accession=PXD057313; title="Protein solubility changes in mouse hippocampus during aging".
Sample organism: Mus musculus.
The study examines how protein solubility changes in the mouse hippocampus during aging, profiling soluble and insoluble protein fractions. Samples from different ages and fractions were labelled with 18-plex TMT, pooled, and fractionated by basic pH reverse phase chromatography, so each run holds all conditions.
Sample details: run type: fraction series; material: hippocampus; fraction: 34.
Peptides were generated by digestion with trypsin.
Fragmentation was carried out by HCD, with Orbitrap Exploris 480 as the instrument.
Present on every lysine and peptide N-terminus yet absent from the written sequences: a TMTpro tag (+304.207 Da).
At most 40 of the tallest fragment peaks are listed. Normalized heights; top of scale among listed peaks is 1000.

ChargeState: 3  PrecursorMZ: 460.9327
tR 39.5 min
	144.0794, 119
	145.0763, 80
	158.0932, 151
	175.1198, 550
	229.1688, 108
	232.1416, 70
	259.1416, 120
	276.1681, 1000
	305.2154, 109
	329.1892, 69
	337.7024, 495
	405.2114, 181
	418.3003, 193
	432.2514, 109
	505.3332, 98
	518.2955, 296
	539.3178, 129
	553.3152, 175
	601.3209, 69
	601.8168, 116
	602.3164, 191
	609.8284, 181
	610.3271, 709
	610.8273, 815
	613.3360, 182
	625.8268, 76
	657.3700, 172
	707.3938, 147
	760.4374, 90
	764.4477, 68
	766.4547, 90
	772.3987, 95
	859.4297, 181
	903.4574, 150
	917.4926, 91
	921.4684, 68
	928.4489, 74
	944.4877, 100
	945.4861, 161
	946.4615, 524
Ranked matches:
1. LSSDRLETR [99%]
Modifications: only the fixed ones
Elemental formula: C51[13C]7H102N16[15N]2O20
Calculated mass: 1379.7693 Da
Intensity explained: 57%
Bond coverage: 7 of 8
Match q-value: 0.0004
Organism: Mus musculus
What each peak is: 276.1681 is y2 | 175.1198 is y1 | 946.4615 is y8-NH3 | 337.7024 is y5++ | 518.2955 is y4 | 418.3003 is b1 | 405.2114 is y3 | 859.4297 is y7-NH3 | 553.3152 is b7++ | 657.3700 is y5-NH3 | 945.4861 is y8-H2O | 158.0932 is y1-NH3 | 707.3938 is b4 | 259.1416 is y2-NH3 | 432.2514 is b5++ | 305.2154 is whole tag | 505.3332 is b2 | 772.3987 is y6-NH3 | 329.1892 is y5-NH3++